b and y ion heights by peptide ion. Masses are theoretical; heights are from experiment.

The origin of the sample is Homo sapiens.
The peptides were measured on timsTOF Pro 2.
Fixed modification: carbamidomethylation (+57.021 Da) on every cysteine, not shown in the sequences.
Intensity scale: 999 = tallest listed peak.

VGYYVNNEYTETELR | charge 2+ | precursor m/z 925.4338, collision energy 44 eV
320.160 564 b3
417.246 349 y3
483.224 877 b4
518.293 331 y4
582.292 588 b5
647.336 484 y5
696.335 509 b6
748.384 619 y6
810.378 67 b7
911.447 582 y7
939.421 999 b8
1040.490 429 y8
1102.484 196 b9
1154.532 123 y9
1268.575 564 y10
1332.574 405 b11
1367.644 355 y11
1530.707 264 y12

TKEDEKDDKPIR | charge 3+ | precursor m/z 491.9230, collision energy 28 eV
359.193 223 b3
385.256 274 y3
436.253 999 y7^2+
500.775 483 y8^2+
513.351 144 y4
545.257 548 b9^2+
558.288 386 y9^2+
622.810 758 y10^2+
628.378 209 y5
743.405 242 y6
871.500 172 y7

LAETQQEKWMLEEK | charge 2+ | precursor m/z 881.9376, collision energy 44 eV
276.155 742 y2
314.171 724 b3
405.198 999 y3
415.219 486 b4
518.282 559 y4
543.277 486 b5
649.323 467 y5
800.378 385 b7
835.402 541 y6
928.473 605 b8
963.497 458 y7
1092.539 92 y8
1114.553 623 b9
1220.598 605 y9
1245.593 486 b10
1348.657 660 y10
1358.677 367 b11
1449.704 339 y11
1487.720 651 b12
1616.762 458 b13

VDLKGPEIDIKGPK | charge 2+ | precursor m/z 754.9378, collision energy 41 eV
301.187 580 y3
328.187 500 b3
429.282 128 y4
456.282 513 b4
513.303 560 b5
542.366 999 y5
657.393 405 y6
739.398 324 b7
770.477 452 y7
852.483 257 b8
899.520 574 y8
967.509 398 b9
996.572 972 y9
1053.594 580 y10
1181.689 364 y11
1208.688 270 b11
1294.773 304 y12

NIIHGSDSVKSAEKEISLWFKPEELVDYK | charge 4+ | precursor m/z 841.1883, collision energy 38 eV
228.134 231 b2
310.176 532 y2
341.218 310 b3
478.277 467 b4
535.299 278 b5
560.798 999 y9^2+
727.372 439 y11^2+
733.884 356 b14^2+
737.358 624 b7
824.390 208 b8
827.430 282 y13^2+
898.463 717 b17^2+
923.458 213 b9
948.493 227 y15^2+
955.005 361 b18^2+
992.494 615 y8
1051.553 176 b10
1077.062 227 y17^2+
1120.589 185 y9
1121.579 310 b20^2+
1138.585 102 b11
1156.096 370 y19^2+
1267.657 296 y10

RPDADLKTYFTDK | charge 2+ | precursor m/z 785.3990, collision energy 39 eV
363.187 724 y3
369.188 999 b3
440.225 121 b4
555.252 505 b5
673.319 626 y5
774.367 417 y6
897.479 527 b8
1015.546 604 y8
1316.637 230 y11

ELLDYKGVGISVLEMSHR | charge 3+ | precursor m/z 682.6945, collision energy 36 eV
330.150 274 y5^2+
356.218 452 b3
386.692 604 y6^2+
399.210 955 y3
479.742 999 y8^2+
488.261 687 b9^2+
530.250 496 y4
536.284 916 y9^2+
634.308 280 b5
642.840 439 y12^2+
659.293 802 y5
694.395 274 b13^2+
762.403 134 b6
772.377 426 y6
788.419 420 y14^2+
824.437 713 b15^2+
845.933 433 y15^2+
871.445 484 y7
902.475 675 y16^2+
918.493 293 b8
958.477 299 y8
975.515 503 b9
1071.562 369 y9
1128.583 535 y10
1175.631 83 b11
1274.699 299 b12
1284.673 57 y12

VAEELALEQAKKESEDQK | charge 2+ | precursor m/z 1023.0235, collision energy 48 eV
606.273 649 y5
613.319 779 b6
726.403 584 b7
735.316 895 y6
855.446 415 b8
991.505 999 y8
1054.542 389 b10
1182.636 117 b11
1190.601 649 y10
1319.644 402 y11

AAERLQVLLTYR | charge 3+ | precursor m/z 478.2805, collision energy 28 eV
338.182 707 y2
384.722 804 b7^2+
439.230 869 y3
541.309 244 b5
552.314 641 y4
581.359 73 y9^2+
645.880 617 y10^2+
665.398 999 y5
669.368 845 b6
681.399 641 y11^2+
764.466 674 y6
768.436 390 b7
881.520 788 b8
892.525 341 y7
1005.609 804 y8

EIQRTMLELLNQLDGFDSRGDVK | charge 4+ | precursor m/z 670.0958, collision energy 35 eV
501.258 463 b8^2+
557.800 312 b9^2+
782.392 530 y14^2+
791.935 698 b13^2+
838.934 999 y15^2+
849.448 391 b14^2+
872.466 575 b7
903.455 430 y16^2+
980.480 430 y9
1001.508 497 b8
1052.523 251 b18^2+
1114.593 536 b9

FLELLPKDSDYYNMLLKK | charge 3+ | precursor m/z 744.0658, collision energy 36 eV
261.160 411 b2
275.208 274 y2
388.292 403 y3
390.202 419 b3
455.265 474 y7^2+
501.376 168 y4
503.286 251 b4
536.797 255 y8^2+
616.370 243 b5
632.416 180 y5
695.340 255 y11^2+
713.423 110 b6
746.459 294 y6
759.387 654 y12^2+
799.891 172 b13^2+
807.913 474 y13^2+
864.455 999 y14^2+
909.523 184 y7
920.997 294 y15^2+
956.545 188 b8
978.495 306 b16^2+
985.519 787 y16^2+
1042.061 200 y17^2+
1042.542 744 b17^2+
1072.586 259 y8
1158.604 137 b10
1187.613 172 y9
1321.667 82 b11
1614.820 235 y13

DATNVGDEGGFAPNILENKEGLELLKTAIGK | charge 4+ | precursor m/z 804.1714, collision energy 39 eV
288.119 302 b3
402.162 361 b4
501.230 348 b5
617.398 552 y6
802.321 59 b8
821.972 585 y15^2+
1040.604 427 y19^2+
1076.123 999 y20^2+
1085.693 217 y10
1206.678 421 y23^2+

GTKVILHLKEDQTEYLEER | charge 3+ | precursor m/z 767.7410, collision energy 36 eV
304.162 747 y2
375.237 834 b7^2+
386.240 947 b4
433.204 452 y3
499.324 704 b5
546.288 999 y4
612.408 643 b6
617.861 842 b11^2+
681.891 591 b12^2+
709.352 695 y5
732.414 530 b13^2+
749.467 348 b7
776.878 582 y12^2+
796.936 808 b14^2+
838.394 808 y6
845.408 930 y13^2+
862.551 634 b8
878.467 539 b15^2+
901.950 487 y14^2+
939.442 669 y7
958.492 556 y15^2+
990.646 817 b9
999.531 591 b17^2+
1008.026 756 y16^2+
1064.052 573 b18^2+
1072.073 434 y17^2+
1119.688 608 b10
1182.527 842 y9
1311.570 182 y10